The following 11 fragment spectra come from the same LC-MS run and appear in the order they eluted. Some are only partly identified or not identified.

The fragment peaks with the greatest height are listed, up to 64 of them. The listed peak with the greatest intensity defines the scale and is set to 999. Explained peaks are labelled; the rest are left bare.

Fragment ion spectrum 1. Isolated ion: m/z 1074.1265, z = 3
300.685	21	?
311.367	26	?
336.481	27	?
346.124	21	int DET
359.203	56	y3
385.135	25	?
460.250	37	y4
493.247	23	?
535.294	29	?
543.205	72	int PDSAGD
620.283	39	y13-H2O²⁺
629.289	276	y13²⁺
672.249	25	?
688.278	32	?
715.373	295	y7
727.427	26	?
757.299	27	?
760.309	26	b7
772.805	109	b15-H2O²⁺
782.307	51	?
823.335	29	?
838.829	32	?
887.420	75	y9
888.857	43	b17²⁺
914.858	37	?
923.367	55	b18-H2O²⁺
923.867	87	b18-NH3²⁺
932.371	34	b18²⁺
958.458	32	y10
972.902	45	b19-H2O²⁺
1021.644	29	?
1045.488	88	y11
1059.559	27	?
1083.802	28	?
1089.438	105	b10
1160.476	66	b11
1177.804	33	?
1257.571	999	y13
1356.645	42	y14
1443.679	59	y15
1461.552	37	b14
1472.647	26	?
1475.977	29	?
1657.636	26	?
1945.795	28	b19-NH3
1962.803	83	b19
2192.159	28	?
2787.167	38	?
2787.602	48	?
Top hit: GSNEDEKEAEAGDETVDSVPDSAGDPASTPSR with an M+1 precursor [90%]
Elemental formula: C127H199N37O61; Monoisotopic mass: 3218.3607 Da; Cleavages seen: 13 of 31; Protein: Kismet, isoform C (kis, B7Z002); Protein's organism: Drosophila melanogaster

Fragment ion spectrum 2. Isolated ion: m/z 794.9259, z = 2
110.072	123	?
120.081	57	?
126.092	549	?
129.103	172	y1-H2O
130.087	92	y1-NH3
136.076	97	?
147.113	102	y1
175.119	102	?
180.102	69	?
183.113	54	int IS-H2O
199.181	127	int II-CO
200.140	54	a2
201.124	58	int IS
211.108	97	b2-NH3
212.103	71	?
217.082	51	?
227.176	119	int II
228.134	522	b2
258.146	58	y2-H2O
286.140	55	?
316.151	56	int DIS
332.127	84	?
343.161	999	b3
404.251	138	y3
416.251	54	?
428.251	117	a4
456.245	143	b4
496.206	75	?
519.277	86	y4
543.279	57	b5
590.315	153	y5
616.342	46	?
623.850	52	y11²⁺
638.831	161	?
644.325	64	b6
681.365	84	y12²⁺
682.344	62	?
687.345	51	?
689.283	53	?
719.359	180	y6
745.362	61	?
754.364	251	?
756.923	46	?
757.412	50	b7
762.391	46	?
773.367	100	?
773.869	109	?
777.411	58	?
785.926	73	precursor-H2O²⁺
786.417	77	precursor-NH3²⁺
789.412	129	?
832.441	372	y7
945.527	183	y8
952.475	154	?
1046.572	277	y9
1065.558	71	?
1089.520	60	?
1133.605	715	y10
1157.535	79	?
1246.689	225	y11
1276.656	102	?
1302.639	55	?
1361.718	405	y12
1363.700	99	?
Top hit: [+42.0106]-GKDISTIIEADKEK [85%] or GK[+42.0106]DISTIIEADKEK [5%]
Elemental formula: C68H117N17O26; Monoisotopic mass: 1587.8356 Da; Cleavages seen: 11 of 13; Protein: Uncharacterized protein, isoform B (BEST:LD19244, Q9VID9); Protein's organism: Drosophila melanogaster

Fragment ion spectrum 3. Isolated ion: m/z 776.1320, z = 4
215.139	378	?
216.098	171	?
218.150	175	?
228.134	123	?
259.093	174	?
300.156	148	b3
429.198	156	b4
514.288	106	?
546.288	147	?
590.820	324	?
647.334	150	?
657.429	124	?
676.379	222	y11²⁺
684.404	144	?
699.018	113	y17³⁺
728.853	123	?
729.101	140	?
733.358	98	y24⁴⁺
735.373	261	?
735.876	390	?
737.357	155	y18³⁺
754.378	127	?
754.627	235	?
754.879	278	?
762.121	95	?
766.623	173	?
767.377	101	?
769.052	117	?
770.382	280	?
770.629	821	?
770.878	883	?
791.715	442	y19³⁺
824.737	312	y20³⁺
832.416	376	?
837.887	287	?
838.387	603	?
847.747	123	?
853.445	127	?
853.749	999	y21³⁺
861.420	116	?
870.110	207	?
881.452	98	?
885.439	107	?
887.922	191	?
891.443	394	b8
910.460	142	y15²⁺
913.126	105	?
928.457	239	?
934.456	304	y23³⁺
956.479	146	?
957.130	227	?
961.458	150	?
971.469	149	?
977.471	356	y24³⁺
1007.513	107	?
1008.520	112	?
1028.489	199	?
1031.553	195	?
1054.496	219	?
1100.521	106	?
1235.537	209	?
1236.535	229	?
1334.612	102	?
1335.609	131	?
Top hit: GLEELSVYDM[+15.9949]KDHTDYQYRPGTVVIR with an M+1 precursor [80%] or something unlisted [20%]

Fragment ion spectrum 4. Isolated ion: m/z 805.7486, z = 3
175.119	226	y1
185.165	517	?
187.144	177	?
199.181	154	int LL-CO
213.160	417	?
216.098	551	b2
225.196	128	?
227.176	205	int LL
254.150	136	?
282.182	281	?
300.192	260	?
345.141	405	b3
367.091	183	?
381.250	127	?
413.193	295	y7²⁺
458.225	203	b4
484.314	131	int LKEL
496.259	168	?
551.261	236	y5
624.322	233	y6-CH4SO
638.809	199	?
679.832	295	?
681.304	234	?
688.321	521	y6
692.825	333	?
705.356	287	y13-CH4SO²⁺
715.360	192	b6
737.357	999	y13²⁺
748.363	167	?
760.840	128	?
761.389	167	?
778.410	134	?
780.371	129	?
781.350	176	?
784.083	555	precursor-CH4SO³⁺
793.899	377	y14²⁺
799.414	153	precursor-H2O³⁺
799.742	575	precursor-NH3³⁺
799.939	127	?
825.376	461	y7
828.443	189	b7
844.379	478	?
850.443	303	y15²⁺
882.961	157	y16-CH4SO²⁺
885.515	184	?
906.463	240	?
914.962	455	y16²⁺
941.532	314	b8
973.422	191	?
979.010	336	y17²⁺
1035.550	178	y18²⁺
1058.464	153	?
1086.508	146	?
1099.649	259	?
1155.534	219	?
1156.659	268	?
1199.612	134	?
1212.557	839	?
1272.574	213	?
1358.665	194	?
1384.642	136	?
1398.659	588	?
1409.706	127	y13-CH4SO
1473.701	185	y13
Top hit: NTELKELLPYGFAIHHAGM[+15.9949]TR with an M+1 precursor [99%]
Elemental formula: C108H168N30O31S; Monoisotopic mass: 2413.2213 Da; Cleavages seen: 11 of 20; Protein: U5 small nuclear ribonucleoprotein 200 kDa helicase (Brr2, Q9VUV9); Protein's organism: Drosophila melanogaster

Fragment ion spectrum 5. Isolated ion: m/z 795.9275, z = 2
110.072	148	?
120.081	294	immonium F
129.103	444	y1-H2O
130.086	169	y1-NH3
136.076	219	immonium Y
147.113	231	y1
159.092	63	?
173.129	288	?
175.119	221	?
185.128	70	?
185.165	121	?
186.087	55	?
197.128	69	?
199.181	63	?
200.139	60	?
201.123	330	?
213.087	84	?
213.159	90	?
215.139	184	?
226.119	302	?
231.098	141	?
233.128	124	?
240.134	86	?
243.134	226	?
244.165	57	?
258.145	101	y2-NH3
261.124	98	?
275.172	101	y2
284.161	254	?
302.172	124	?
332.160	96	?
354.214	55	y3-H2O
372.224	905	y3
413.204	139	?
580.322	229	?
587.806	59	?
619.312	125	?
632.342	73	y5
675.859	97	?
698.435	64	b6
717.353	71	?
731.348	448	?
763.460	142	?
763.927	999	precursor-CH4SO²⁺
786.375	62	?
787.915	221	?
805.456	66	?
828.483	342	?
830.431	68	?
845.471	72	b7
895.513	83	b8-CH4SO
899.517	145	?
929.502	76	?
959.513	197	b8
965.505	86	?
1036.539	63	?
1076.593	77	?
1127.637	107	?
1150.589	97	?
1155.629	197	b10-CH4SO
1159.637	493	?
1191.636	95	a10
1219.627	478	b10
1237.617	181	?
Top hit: [+26.0157]-RALFALM[+15.9949]NPYPQK [50%] or something unlisted [50%]

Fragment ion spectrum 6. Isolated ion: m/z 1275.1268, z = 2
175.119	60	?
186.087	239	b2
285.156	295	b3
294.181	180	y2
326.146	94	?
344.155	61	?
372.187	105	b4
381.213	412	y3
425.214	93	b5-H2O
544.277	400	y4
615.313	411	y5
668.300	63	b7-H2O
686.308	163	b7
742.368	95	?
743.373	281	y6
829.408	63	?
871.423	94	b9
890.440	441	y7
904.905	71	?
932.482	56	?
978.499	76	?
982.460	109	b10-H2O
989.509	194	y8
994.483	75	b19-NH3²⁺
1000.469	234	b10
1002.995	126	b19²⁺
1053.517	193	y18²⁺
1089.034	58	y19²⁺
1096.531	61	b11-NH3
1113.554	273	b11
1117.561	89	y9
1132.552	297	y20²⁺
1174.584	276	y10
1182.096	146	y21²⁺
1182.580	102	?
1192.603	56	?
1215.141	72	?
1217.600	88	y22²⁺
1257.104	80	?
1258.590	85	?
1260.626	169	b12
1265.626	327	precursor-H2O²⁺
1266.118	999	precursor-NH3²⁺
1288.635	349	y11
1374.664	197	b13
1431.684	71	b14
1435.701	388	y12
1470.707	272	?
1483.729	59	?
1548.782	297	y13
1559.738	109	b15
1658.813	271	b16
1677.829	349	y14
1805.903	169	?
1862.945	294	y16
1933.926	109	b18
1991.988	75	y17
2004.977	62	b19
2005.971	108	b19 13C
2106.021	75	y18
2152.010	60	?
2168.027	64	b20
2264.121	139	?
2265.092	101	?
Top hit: NAVSANEGKELFNGQVFQAYSFK with an M+1 precursor [99%]
Elemental formula: C115H170N30O36; Monoisotopic mass: 2547.2394 Da; Cleavages seen: 20 of 22; Protein: Relative of woc, isoform C (row, A0A0B4KER0); Protein's organism: Drosophila melanogaster

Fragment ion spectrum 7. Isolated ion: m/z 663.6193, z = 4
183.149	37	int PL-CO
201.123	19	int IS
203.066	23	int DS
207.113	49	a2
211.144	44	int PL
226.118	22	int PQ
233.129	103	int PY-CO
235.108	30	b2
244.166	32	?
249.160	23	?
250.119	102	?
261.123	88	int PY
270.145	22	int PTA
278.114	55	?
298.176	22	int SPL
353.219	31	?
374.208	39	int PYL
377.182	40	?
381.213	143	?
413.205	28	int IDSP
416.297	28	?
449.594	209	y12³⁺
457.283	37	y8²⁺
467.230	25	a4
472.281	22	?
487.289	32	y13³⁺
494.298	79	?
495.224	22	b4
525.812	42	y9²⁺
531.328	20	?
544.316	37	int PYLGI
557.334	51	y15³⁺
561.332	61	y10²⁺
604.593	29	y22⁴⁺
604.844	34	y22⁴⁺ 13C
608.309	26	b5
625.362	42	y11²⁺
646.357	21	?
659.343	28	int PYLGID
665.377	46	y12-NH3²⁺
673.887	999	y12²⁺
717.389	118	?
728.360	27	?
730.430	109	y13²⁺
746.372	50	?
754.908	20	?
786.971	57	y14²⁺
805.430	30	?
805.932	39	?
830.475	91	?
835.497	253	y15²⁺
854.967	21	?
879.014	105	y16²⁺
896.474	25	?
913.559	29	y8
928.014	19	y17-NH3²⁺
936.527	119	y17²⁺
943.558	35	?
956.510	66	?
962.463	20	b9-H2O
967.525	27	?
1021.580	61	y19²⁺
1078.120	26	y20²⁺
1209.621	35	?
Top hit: FSPYLGIDSPLLPQAHPTAISIRR with an M+2 precursor [99%]
Elemental formula: C122H193N33O33; Monoisotopic mass: 2648.4439 Da; Cleavages seen: 13 of 23; Protein: LD36178p (gig, Q7K0T0); Protein's organism: Drosophila melanogaster

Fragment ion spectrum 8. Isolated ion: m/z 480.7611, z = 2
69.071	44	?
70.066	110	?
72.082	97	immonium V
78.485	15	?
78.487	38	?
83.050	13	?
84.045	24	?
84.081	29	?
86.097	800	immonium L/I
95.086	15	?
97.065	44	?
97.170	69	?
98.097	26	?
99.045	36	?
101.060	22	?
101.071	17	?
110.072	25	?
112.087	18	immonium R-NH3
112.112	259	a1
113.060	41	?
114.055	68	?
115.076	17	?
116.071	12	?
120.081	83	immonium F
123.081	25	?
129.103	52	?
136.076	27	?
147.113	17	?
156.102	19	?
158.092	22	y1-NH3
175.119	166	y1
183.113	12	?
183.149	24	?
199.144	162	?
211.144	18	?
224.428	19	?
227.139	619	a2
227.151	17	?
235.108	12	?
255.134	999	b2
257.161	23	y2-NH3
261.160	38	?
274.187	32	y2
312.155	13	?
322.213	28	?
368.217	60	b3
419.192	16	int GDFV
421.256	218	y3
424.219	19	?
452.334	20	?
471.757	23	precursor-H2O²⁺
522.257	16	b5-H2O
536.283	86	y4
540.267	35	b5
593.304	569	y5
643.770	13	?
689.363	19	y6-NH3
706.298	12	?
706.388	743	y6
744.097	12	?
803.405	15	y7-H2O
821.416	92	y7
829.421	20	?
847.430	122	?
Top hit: [+26.0157]-IDLGDFVR [60%] or something unlisted [40%]

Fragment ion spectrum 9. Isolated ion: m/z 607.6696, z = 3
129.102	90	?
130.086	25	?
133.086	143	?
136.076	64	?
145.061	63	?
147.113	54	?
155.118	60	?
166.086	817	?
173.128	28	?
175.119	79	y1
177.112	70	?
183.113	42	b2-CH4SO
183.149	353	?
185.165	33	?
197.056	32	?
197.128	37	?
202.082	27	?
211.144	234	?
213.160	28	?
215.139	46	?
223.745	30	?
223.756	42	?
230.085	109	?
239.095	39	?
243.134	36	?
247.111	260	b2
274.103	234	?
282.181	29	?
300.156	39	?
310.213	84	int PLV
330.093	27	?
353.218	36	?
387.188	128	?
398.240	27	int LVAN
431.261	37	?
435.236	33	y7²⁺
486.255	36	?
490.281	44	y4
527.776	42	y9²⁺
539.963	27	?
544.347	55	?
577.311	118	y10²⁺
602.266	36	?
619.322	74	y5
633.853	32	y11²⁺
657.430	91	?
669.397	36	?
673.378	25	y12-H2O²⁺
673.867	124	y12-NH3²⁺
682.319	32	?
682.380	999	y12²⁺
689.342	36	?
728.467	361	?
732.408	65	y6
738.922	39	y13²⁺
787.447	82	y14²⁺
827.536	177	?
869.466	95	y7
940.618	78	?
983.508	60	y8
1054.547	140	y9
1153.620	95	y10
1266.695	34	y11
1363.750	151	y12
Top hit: VM[+15.9949]PIPLVANHLEAIMR with an M+1 precursor [99%]
Elemental formula: C81H138N22O21S2; Monoisotopic mass: 1818.9848 Da; Cleavages seen: 12 of 15

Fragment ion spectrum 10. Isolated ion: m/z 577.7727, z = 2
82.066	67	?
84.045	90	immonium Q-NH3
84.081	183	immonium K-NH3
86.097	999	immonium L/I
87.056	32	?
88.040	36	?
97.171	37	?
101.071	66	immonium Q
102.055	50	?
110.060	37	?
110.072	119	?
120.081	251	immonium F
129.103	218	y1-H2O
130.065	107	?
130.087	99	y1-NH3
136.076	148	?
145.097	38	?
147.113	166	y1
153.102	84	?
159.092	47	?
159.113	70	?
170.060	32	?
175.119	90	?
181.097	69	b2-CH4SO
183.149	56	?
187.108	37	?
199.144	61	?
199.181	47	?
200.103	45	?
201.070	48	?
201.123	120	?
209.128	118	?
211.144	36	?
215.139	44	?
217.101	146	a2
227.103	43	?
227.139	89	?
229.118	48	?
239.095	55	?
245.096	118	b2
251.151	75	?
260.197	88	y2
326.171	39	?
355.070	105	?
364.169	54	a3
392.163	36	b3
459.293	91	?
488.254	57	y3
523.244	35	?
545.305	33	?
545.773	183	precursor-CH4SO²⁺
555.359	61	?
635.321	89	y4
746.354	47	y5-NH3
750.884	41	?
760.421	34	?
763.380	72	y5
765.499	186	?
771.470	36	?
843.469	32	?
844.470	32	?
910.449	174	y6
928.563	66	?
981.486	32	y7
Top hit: [+26.0157]-M[+15.9949]AFQFC[+125.0477]LK [90%]
Monoisotopic mass: 1153.5300 Da; Cleavages seen: 7 of 7; Protein: Eukaryotic translation initiation factor 3 subunit A (eIF3a, Q9VN25); Protein's organism: Drosophila melanogaster

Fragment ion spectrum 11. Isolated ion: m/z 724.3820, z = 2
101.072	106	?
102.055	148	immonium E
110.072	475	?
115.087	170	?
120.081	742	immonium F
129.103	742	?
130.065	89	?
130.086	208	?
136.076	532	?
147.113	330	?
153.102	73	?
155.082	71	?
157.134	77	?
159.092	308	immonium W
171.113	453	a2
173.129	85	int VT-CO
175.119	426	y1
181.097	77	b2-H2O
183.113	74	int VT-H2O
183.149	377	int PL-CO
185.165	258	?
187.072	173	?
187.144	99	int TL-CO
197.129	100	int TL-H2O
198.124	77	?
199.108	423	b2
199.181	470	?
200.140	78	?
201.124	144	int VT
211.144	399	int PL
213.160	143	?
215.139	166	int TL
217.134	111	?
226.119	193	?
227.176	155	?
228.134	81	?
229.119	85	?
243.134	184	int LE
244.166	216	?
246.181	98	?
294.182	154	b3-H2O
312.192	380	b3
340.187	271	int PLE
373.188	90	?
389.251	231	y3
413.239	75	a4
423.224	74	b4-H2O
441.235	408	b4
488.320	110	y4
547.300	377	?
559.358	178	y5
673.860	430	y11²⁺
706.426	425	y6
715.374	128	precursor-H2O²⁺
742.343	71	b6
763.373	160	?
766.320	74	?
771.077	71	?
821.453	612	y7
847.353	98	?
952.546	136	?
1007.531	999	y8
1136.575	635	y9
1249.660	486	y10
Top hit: TPLEWDFAVTLR [99%]
Elemental formula: C68H102N16O19; Monoisotopic mass: 1446.7507 Da; Cleavages seen: 10 of 11; Protein: Protein cueball (cue, Q95RU0); Protein's organism: Drosophila melanogaster

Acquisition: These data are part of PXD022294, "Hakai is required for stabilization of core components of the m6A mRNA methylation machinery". This sample is of Drosophila melanogaster origin. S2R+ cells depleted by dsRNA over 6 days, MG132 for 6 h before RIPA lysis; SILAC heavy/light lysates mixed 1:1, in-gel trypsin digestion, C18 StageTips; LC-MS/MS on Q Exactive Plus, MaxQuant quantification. The sample: strain: S2R+; material: cells; genotype: control knockdown (lacZ dsRNA). For digestion, trypsin was used. Acquired on Q Exactive Plus with HCD.